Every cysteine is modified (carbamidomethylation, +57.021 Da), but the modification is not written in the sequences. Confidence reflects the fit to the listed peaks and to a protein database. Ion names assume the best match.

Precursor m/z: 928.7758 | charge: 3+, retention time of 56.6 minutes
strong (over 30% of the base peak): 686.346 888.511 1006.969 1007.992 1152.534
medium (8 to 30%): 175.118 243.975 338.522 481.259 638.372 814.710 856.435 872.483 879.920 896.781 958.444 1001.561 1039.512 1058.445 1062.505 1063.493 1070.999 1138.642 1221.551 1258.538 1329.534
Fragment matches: y1 = 175.118, b4 = 481.259, y18²⁺ = 958.444, y19²⁺ = 1006.969, y20²⁺ = 1070.999, y21²⁺ = 1152.534
Suggested sequence: LMVHYQPVAGSDDWGSTPTEQGRPR (probable, 90%)
Modified residues: none
Molecular formula: C120H182N36O39S
Theoretical neutral mass: 2783.3086 Da
Precursor mass error: -1.1 ppm
Explained intensity: 35%
Bond coverage: 5 of 24
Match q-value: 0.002
Organism: Homo sapiens
Stretches of unproven order: L1-H4, V8-P24

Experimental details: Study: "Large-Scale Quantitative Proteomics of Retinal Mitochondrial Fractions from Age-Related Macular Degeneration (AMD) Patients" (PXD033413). The sample was obtained from Homo sapiens. Digest: trypsin. The experiment used Orbitrap Fusion Lumos as its mass spectrometer.